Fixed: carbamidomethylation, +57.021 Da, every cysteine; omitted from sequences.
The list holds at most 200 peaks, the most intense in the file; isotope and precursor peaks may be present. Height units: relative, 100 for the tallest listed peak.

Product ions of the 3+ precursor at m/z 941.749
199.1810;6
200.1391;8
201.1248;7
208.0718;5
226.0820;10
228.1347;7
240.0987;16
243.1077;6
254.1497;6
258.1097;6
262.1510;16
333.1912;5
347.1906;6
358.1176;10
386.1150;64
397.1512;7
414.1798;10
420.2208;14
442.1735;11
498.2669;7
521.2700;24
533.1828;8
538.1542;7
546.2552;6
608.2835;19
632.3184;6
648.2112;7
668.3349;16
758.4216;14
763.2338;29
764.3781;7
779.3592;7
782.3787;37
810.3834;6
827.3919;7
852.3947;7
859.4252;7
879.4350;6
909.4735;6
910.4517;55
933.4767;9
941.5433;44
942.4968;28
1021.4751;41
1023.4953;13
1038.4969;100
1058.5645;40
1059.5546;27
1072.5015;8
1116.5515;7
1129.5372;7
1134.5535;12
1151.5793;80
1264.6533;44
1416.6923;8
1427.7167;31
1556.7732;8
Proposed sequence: (pyro)-QNCFDDFQSAAEYLIQQNFTSASR
Probability: 0.99
Calculated monoisotopic mass: 2822.2242 Da; Explained intensity: 62%; Backbone bonds with an ion: 17 of 23; Organism: Danio rerio; Observed mass: 2822.225 Da
Labelled peaks:
1038.4969 → y9
1151.5793 → y10
386.1150 → b3
910.4517 → y8
1264.6533 → y11
1021.4751 → y9-17
782.3787 → y7
1427.7167 → y12
763.2338 → b6
521.2700 → y5
668.3349 → y6
262.1510 → y2
420.2208 → y4
1134.5535 → y10-17
358.1176 → a3
226.0820 → b2
1556.7732 → y13
533.1828 → b4
648.2112 → b5
764.3781 → y7-18
243.1077 → int QN
333.1912 → y3
208.0718 → b2-18

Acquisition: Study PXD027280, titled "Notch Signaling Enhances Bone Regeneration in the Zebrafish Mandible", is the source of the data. Source organism: Danio rerio. Sample conditions: material: regenerating mandible tissue. The proteins were cleaved with trypsin. For these measurements the instrument was Q Exactive HF. Fragment peaks have been charge-reduced to 1+ wherever their charge could be determined.